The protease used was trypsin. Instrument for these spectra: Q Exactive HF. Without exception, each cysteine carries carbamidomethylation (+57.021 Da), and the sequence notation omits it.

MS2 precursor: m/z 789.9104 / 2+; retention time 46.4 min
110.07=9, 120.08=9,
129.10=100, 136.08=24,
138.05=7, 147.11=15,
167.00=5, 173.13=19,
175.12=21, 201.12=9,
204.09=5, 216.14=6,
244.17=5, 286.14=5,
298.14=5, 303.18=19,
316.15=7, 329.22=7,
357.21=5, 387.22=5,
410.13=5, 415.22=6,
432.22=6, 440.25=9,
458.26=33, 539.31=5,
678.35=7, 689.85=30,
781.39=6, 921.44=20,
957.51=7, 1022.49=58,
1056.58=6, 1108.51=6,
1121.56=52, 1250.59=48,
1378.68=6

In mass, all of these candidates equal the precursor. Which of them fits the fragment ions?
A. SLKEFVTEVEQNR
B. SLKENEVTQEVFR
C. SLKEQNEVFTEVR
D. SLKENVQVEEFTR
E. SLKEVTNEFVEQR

E.

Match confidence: 99%
Ions assigned:
- immonium F, 120.08
- a2, 173.13
- y1, 175.12
- b2, 201.12
- y2, 303.18
- b3, 329.22
- KEV internal, 357.21
- y3, 432.22
- b4-H2O, 440.25
- b4, 458.26
- y5, 678.35
- y11++, 689.85
- parent-NH3++, 781.39
- y7, 921.44
- y8, 1022.49
- y9, 1121.56
- y10, 1250.59
- y11, 1378.68